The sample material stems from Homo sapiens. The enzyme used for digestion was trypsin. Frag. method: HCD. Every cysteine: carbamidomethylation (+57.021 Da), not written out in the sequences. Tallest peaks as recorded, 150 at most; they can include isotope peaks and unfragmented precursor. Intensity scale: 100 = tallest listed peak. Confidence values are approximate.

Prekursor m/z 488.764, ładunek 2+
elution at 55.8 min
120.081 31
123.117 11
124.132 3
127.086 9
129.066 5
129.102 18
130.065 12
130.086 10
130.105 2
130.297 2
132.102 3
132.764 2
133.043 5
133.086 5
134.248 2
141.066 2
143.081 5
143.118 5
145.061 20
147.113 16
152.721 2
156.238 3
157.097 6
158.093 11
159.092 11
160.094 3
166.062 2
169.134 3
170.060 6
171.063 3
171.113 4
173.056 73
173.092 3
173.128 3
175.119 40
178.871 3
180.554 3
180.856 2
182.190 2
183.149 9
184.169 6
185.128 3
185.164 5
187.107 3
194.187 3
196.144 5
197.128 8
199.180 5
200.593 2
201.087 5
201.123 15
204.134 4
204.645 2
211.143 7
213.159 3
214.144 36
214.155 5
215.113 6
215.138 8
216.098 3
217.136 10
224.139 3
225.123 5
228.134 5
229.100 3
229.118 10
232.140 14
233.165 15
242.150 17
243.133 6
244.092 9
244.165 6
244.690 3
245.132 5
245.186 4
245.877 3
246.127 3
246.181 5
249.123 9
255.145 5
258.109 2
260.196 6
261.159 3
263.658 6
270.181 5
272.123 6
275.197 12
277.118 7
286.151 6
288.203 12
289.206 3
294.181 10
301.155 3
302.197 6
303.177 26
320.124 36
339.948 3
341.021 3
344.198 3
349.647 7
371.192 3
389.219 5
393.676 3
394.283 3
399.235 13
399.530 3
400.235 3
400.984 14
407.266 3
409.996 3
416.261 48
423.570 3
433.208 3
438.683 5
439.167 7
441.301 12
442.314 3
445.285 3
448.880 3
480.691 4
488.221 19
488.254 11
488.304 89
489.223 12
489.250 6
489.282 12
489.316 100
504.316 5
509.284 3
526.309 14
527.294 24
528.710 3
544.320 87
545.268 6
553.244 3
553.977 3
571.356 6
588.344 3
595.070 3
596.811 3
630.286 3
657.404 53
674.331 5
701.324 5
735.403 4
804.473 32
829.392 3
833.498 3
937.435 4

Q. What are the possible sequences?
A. [+43.0058]-EFIQLAGR (confidence 99%)

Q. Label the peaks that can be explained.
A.
Imm-F: 120.081
AG internal: 129.066
a1: 145.061
y1-NH3: 158.093
b1: 173.056
y1: 175.119
LA internal: 185.128
IQ-CO internal: 214.155
y2-NH3: 215.113
y2: 232.140
FI-CO internal: 233.165
IQ internal: 242.150
FI internal: 261.159
y3-NH3: 286.151
y3: 303.177
b2: 320.124
FIQ internal: 389.219
y4-NH3: 399.235
y4-NH3 isotope: 400.235
y4: 416.261
b3: 433.208
y5-NH3: 527.294
y5: 544.320
y6: 657.404
y7: 804.473